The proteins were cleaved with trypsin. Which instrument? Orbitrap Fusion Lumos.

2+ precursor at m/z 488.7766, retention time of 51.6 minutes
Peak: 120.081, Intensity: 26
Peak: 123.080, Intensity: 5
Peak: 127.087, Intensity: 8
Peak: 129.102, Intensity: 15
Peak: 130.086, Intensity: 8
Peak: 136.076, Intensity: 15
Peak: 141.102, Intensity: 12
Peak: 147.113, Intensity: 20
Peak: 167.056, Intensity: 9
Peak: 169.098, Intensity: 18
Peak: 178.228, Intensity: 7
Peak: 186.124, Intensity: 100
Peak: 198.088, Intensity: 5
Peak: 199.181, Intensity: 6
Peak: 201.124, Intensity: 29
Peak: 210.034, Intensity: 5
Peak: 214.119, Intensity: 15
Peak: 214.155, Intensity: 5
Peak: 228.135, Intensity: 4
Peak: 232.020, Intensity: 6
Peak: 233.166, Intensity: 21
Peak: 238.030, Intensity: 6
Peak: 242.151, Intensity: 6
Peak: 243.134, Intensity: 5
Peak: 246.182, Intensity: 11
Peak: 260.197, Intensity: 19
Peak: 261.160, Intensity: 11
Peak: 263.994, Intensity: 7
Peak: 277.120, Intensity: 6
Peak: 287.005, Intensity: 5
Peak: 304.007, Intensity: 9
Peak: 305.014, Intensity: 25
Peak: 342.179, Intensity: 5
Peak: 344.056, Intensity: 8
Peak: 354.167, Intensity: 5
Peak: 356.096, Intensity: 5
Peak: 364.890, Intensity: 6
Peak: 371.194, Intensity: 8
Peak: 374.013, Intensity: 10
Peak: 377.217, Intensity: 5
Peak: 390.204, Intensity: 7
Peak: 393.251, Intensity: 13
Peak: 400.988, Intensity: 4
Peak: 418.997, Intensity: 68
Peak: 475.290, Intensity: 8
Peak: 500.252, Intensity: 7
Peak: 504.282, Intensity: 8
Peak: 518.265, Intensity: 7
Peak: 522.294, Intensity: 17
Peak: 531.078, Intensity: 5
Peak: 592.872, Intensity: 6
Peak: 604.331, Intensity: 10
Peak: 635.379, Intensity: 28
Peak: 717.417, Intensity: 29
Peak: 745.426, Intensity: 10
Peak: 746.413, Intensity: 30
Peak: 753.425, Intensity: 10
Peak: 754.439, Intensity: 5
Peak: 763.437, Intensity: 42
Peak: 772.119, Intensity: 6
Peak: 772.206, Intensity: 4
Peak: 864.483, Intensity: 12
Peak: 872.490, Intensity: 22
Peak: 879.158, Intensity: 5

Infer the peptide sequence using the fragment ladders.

The neutral mass of the precursor (m/z 488.7766, 2+) is 975.539 Da.

Beginning at water plus a proton (19.018), read the y ions from the C-terminus:
y1 147.113: +128.095 = K
y2 246.182: +99.069 = V
y3 393.251: +147.069 = F
y4 522.294: +129.043 = E
y5 635.379: +113.085 = L/I
y6 763.437: +128.058 = Q
Between the last y ion and the whole peptide (MH+): 213.11 = a gap, perhaps G + R, or N + V

We read the b series from the N-terminus, starting from a proton (1.007):
b2 214.119: +213.112 = a gap, perhaps G + R, or N + V
b3 342.179: +128.060 = Q

Result: (213.112 Da)QLEFVK, incomplete where a mass is shown. L is written for L/I.

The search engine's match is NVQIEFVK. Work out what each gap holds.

NV accounts for the 213.112 gap (calc. 213.111).
Total: 975.539 Da calculated, 975.539 Da from the precursor.

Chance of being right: 99%
Assignments:
120.081: F immonium
129.102: y1-H2O
130.086: y1-NH3
147.113: y1
186.124: a2
214.119: b2
246.182: y2
342.179: b3
371.194: int QIE
390.204: int IEF
393.251: y3
504.282: y4-H2O
518.265: int QIEF
522.294: y4
635.379: y5
745.426: y6-H2O
746.413: y6-NH3
763.437: y6